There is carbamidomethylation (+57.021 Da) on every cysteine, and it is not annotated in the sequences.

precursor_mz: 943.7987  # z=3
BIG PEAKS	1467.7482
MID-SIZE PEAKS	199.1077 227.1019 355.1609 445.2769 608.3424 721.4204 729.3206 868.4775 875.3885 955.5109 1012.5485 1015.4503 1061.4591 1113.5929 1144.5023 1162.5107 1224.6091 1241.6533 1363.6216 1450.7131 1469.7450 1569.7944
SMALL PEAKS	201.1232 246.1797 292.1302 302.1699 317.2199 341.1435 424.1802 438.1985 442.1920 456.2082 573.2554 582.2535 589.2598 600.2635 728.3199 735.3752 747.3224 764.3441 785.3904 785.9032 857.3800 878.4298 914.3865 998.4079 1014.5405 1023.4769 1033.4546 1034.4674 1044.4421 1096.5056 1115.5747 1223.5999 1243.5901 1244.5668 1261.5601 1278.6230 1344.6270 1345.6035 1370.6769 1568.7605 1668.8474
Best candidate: FPDQTSAQWTVTPEQTGSFLYQAVK (prob. 0.98)
Modified residues: none; Calculated monoisotopic mass: 2828.3657 Da; Bonds covered: 18 of 24; Protein: TUG ubiquitin-like domain-containing protein (SMACR_04581, A0A8S9A758); Residues: 381-405; Taxon: Sordaria macrospora; Order taken from the database: F1-T5, S6-A7, V24-K25
What each peak is: 246.1797 = y2; 317.2199 = y3; 445.2769 = y4; 608.3424 = y5; 721.4204 = y6; 868.4775 = y7; 955.5109 = y8; 1012.5485 = y9; 1113.5929 = y10; 1241.6533 = y11; 1370.6769 = y12; 1467.7482 = y13; 589.2598 = b5; 747.3224 = b7; 875.3885 = b8; 1061.4591 = b9; 1162.5107 = b10; 1261.5601 = b11; 1224.6091 = y11-NH3; 1450.7131 = y13-NH3; 729.3206 = b7-H2O; 857.3800 = b8-H2O; 1044.4421 = b9-NH3; 1144.5023 = b10-H2O; 1243.5901 = b11-H2O; 1244.5668 = b11-NH3; 1344.6270 = b12-H2O; 1345.6035 = b12-NH3; 199.1077 = internal TP; 201.1232 = internal TV; 227.1019 = internal PE; 292.1302 = internal YQ; 302.1699 = internal TVT; 341.1435 = internal PDQ; 355.1609 = internal PEQ; 442.1920 = internal PDQT; 456.2082 = internal TPEQ; 600.2635 = internal PDQTSA

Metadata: Species sampled: Sordaria macrospora. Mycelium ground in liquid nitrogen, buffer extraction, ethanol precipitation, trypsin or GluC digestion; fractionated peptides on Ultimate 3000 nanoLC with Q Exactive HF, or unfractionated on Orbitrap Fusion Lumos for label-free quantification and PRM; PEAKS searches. Proteins were proteolysed with trypsin.